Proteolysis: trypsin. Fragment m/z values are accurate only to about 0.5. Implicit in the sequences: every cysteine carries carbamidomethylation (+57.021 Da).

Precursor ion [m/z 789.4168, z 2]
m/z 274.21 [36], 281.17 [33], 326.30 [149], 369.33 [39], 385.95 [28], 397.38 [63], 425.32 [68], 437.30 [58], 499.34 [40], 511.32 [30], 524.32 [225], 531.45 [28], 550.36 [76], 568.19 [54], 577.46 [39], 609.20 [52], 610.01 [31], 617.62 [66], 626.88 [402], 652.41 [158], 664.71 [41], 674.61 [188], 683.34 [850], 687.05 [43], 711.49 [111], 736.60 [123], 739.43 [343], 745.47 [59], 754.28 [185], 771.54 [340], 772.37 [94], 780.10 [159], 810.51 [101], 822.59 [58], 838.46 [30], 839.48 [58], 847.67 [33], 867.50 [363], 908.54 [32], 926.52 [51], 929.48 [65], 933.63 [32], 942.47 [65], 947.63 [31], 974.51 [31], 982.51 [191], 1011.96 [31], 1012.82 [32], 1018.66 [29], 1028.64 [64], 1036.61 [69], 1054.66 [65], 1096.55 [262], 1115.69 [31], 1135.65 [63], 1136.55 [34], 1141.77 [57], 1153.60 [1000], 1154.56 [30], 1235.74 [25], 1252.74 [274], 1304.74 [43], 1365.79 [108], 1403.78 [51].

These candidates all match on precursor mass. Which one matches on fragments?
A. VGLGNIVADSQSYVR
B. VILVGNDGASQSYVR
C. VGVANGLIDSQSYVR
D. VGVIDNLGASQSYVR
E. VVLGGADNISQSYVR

Select B (VILVGNDGASQSYVR). Tally of matched b and y ions: 12 for A, 24 for B, 12 for C, 15 for D and 12 for E.

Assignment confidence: 99%
Annotation: [(274.21, "y(2)"), (326.30, "b(3)"), (397.38, "a(4)"), (437.30, "y(3)"), (524.32, "y(4)"), (577.46, "y(11)^2+"), (626.88, "y(12)^2+"), (652.41, "y(5)"), (674.61, "y(13)-18^2+"), (683.34, "y(13)^2+"), (711.49, "b(7)"), (739.43, "y(6)"), (810.51, "y(7)"), (822.59, "b(9)-17"), (839.48, "b(9)"), (867.50, "y(8)"), (908.54, "b(10)-18"), (926.52, "b(10)"), (982.51, "y(9)"), (1036.61, "b(11)-18"), (1054.66, "b(11)"), (1096.55, "y(10)"), (1135.65, "y(11)-18"), (1141.77, "b(12)"), (1153.60, "y(11)"), (1154.56, "y(11) M+1"), (1252.74, "y(12)"), (1304.74, "b(13)"), (1365.79, "y(13)"), (1403.78, "b(14)")]